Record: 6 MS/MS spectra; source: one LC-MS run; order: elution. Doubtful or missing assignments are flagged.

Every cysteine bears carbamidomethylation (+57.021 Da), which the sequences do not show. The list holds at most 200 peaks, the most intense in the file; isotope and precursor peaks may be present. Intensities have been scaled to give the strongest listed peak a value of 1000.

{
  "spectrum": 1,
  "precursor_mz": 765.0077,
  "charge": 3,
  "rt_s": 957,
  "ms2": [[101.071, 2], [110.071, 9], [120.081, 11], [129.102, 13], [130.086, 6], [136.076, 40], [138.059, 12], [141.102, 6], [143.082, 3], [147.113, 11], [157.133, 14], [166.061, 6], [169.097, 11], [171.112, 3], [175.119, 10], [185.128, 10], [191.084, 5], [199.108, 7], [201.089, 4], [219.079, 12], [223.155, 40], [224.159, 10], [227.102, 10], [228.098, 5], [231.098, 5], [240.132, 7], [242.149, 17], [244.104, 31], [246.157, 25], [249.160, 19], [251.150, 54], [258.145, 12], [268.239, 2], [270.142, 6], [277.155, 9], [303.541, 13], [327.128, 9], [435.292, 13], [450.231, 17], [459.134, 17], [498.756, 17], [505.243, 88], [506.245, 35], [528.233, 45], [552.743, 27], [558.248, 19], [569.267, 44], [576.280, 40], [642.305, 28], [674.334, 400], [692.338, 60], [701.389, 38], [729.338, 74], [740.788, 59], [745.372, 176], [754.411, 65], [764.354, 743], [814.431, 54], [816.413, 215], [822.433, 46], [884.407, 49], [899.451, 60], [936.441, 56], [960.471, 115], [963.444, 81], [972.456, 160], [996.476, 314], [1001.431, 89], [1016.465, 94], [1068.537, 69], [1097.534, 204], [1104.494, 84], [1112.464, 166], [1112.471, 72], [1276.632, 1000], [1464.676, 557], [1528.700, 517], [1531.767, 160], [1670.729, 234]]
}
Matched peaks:
y1+ +K 147.11
y6+ 674.33
y7+ +A 745.37
y8+ +A 816.41
y9+ +M(ox) 963.44
b2+ +YL 277.16
b4+ +NN 505.24
b5+ +H 642.31
b6+ +S 729.34
b10+ 1112.47
y1-H2O+ 129.10
y1-NH3+ 130.09
y2-H2O+ 258.15
y9-CH4SO+ 899.45
y10-H2O+ 1016.47
a2+ 249.16
internal AAP 240.13
internal PND 327.13
internal PATEE 528.23
H immonium 110.07
F immonium 120.08
Y immonium 136.08
b4+ M+1 506.25
Sequences that fit:
- YLNNHSGPNDFAM(ox)AAPATEEK - 90%
Elemental formula: C98H145N27O35S; Precursor error: -4.5 ppm; Observed mass: 2292.001 Da

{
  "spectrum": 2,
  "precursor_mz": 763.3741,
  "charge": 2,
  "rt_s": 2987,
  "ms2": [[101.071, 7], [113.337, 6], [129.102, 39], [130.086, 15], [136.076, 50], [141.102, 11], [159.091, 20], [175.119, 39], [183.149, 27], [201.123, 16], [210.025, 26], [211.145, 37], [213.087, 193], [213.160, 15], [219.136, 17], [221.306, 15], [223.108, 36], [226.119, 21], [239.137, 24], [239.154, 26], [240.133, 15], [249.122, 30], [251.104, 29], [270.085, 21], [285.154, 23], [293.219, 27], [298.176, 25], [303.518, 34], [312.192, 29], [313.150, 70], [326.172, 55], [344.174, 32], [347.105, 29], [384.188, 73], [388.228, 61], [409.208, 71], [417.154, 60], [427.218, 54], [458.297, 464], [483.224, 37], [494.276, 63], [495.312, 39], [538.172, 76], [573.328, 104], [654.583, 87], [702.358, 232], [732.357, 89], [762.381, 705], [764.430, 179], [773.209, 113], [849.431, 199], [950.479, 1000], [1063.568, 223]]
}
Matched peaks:
y4+ 458.30
y5+ +D 573.33
y6+ +E 702.36
y7+ +F 849.43
y8+ +T 950.48
y9+ +I 1063.57
b2+ +YS 251.10
y1-H2O+ 129.10
y1-NH3+ 130.09
a2+ 223.11
internal PI-CO 183.15
internal PI 211.15
internal PD 213.09
internal TF 249.12
internal PIT 312.19
internal PDI 326.17
internal PDIT 427.22
Y immonium 136.08
Sequences that fit:
- YSPDITFEDPITK - 99%
Elemental formula: C70H104N14O24; Precursor error: -0.7 ppm; Observed mass: 1524.734 Da

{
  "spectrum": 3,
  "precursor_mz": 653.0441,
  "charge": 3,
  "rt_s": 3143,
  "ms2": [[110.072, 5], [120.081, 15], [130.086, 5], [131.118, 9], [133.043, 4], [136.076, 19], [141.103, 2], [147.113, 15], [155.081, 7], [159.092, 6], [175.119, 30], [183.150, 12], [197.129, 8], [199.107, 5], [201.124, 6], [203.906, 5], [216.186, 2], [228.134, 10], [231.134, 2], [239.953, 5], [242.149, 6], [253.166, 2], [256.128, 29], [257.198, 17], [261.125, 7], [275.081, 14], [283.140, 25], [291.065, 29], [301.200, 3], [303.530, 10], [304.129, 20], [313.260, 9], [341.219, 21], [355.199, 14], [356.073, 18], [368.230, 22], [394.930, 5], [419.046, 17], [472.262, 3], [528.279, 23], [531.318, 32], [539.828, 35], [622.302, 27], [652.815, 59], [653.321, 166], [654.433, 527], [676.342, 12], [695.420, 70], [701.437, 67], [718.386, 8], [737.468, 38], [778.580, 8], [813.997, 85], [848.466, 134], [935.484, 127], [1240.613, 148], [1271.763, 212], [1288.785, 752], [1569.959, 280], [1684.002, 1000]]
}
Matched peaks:
y1+ +R 175.12
y11++ 539.83
y13+ +PL 1288.79
y14++ +I 701.44
y16+ +PA 1569.96
y17++ +G 814.00
y18+ +G 1684.00
y11-NH3++ 531.32
y13-NH3+ 1271.76
internal GP 155.08
internal PV 197.13
internal VAA 242.15
internal CGG 275.08
internal GGPA 283.14
C(cam) immonium 133.04
Sequences that fit:
- LCGGPAIPLPIGRPVAAAAR - 90%
Elemental formula: C87H149N27O22S; Precursor error: +0.7 ppm; Observed mass: 1956.110 Da

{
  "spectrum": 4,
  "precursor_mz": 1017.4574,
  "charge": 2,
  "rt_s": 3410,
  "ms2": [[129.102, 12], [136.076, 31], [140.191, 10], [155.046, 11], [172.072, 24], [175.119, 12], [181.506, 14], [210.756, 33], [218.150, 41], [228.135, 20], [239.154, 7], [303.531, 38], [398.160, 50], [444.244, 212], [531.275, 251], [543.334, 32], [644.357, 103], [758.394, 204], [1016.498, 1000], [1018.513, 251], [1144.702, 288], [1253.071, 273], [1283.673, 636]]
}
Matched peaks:
y2+ +AK 218.15
y4+ +PE 444.24
y5+ +S 531.28
y6+ +I 644.36
y7+ +N 758.39
y11+ 1283.67
b2+ +GN 172.07
y1-H2O+ 129.10
b2-NH3+ 155.05
internal NI 228.14
Y immonium 136.08
Sequences that fit:
- GNYDADDPIWENISPEAK - 90%
Elemental formula: C89H128N22O33; Precursor error: -0.6 ppm; Observed mass: 2032.900 Da

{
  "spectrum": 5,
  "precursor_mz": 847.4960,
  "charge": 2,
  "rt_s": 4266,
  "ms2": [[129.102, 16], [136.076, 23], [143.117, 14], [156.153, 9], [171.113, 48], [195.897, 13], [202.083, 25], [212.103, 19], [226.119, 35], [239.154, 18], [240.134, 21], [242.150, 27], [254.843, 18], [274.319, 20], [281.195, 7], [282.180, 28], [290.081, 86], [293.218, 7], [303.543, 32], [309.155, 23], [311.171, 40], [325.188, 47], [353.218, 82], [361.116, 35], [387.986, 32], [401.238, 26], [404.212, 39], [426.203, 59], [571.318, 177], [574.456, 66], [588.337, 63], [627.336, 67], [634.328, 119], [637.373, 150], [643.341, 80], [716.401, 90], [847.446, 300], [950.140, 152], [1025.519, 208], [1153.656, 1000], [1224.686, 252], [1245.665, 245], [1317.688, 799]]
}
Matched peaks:
y3+ +QEK 404.21
y5+ +AI 588.34
y6+ +Q 716.40
y10+ 1153.66
y11+ +A 1224.69
b2+ +AV 171.11
y1-H2O+ 129.10
y5-NH3+ 571.32
b4-H2O+ 353.22
a2+ 143.12
internal PQ 226.12
internal IQ 242.15
internal PQV 325.19
Sequences that fit:
- AVLSVAPQVIQAIQEK - 90%
Elemental formula: C76H132N20O23; Precursor error: +0.0 ppm; Observed mass: 1692.977 Da

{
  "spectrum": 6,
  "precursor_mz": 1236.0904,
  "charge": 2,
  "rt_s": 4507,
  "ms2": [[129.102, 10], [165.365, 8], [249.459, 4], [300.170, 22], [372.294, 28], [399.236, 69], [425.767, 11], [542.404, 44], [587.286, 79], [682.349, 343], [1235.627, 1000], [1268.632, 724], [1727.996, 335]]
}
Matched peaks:
y6+ 682.35
y12+ 1268.63
b3+ +GNK 300.17
b4+ +V 399.24
y1-H2O+ 129.10
internal PGGIFD 587.29
Sequences that fit:
- GNKVPNPEM(ox)GYPGGIFDPFGFSK - 60%
Observed mass: 2470.166 Da

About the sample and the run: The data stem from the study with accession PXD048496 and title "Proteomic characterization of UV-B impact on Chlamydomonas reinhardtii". The origin of the sample is Chlamydomonas reinhardtii. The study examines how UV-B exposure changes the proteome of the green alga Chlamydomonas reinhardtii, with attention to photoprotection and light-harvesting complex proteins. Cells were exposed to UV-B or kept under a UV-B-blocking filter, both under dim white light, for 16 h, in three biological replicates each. Conditions of this sample: material: cells, membrane-enriched pellet; treatment: control (UV-B blocked); time: 16 h; medium: High Salt Medium. Peptides were generated by digestion with trypsin. The mass spectrometer used for acquisition was Q Exactive HF.